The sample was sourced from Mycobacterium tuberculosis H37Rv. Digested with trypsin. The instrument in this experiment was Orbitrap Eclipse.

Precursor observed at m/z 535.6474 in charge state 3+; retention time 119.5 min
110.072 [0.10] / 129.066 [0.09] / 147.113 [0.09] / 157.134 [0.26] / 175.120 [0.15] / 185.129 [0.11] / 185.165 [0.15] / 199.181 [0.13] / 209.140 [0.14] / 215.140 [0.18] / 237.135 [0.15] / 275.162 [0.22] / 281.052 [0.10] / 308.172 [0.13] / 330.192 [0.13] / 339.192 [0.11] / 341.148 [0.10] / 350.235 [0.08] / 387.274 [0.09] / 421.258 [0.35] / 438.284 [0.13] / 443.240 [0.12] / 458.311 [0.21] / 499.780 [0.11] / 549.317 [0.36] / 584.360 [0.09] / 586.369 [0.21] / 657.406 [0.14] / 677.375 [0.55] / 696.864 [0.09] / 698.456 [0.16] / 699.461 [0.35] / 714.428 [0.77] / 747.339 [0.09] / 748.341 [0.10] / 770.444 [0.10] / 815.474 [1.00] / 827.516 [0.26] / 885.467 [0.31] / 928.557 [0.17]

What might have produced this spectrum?
HVALQQLTGAQAVIR
Conf.: 0.99
Not ruled out: none in contention

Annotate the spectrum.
{"175.120": "y1+", "387.274": "y3+", "458.311": "y4+", "586.369": "y5+", "657.406": "y6+", "714.428": "y7+", "815.474": "y8+", "928.557": "y9+", "237.135": "b2+", "308.172": "b3+", "421.258": "b4+", "549.317": "b5+", "275.162": "b5++", "677.375": "b6+", "339.192": "b6++", "209.140": "a2+", "129.066": "internal GA", "157.134": "internal AL-CO", "185.129": "internal AL", "215.140": "internal LT", "110.072": "imm. H"}

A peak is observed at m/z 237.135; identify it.
Assignment for m/z 237.135: b2+, i.e. the first 2 residues (HV), charge 1+.

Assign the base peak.
You are looking at y8+ at m/z 815.474, which corresponds to the last 8 residues (TGAQAVIR), charge 1+.

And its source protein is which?
Acetolactate synthase large subunit IlvB1 (ilvB1, P9WG41), residues 32 to 46.

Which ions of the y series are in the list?
y1, y3, y4, y5, y6, y7, y8 and y9.